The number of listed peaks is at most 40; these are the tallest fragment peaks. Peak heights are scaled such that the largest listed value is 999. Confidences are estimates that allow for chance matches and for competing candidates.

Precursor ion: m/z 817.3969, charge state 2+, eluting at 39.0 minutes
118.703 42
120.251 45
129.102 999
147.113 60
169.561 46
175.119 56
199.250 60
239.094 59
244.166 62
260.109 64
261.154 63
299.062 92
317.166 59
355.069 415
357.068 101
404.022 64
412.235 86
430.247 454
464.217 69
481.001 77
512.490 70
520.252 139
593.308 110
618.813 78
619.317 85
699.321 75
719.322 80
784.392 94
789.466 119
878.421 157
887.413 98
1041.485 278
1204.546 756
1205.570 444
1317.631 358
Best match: GMKIYYMQVQMNK, probability 0.99
Elemental formula: C72H116N18O19S3
Precursor mass error: -2.1 ppm
Source protein: Protein FAM170A (FAM170A, A1A519)
Organism: Homo sapiens
Neutral mass: 1632.779 Da
Residues the ladder does not order: G1-K3, Q10-M11
Ion assignments:
147.11  y1+
261.15  y2+
520.25  y4+
619.32  y5+
878.42  y7+
1041.49  y8+
1204.55  y9+
1317.63  y10+
317.17  b3+
430.25  b4+
593.31  b5+
887.41  b7+
129.10  y1-H2O+
412.24  b4-H2O+

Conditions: In terms of species, the sample is from Homo sapiens. The digesting enzyme was trypsin. Fragmentation technique: HCD.